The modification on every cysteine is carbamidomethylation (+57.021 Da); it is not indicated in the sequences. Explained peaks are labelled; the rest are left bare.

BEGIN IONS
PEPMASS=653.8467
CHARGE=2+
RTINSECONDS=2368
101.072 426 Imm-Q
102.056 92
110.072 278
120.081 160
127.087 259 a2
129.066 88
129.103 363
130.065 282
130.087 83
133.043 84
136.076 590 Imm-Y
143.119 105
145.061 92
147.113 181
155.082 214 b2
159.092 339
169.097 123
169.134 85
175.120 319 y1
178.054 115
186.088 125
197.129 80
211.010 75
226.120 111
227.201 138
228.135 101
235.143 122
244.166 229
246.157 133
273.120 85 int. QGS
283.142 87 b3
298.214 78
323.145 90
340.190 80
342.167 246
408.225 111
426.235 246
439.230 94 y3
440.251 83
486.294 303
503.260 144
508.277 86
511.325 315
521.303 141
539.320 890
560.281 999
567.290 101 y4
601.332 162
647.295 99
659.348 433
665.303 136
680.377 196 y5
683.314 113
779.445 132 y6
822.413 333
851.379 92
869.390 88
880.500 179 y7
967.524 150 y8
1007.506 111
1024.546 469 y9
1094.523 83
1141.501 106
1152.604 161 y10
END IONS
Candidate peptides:
  GPQGSTVLQTYR, high
Modified residues: none | Molecular formula: C56H91N17O19 | Precursor mass error: +8.5 ppm | Backbone bonds with an ion: 9 of 11 | Measured neutral mass: 1305.679 Da

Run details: Enzymatic digestion was performed using trypsin. Peptides were fragmented with HCD and the spectra were recorded on Q Exactive.